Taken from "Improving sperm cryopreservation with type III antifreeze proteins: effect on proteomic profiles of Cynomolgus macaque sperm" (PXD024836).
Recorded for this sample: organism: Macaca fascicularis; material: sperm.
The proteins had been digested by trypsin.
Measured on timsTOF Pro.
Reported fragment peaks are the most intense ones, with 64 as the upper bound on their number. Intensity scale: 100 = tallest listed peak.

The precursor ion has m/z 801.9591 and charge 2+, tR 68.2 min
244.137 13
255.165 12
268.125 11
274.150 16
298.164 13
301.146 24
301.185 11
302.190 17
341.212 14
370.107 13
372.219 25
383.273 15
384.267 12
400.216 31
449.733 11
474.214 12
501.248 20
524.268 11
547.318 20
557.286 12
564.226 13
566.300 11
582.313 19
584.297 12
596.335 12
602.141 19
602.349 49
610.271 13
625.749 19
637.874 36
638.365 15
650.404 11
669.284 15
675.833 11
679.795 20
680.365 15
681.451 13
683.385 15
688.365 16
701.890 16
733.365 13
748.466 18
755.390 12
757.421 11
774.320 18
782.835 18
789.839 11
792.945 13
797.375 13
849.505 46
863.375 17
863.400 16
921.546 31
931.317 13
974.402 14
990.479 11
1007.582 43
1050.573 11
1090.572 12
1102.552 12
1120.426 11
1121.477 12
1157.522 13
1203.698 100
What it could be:
1. VTGAAPVSATVLTFLR (85%)
Modifications: none | Elemental formula: C73H123N19O21 | Calculated mass: 1601.9141 Da | Share of listed intensity explained: 32% | Backbone bonds with an ion: 5 of 15 | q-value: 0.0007 | Peptide ends: one end was not made by the enzyme
Identified fragments: y11 (1203.698); y11^2 (602.349); y7 (849.505); y9 (1007.582); y12^2 (637.874); b5 (400.216); a5 (372.219); y6 (748.466); parent-H2O^2 (792.945); b7 (596.335)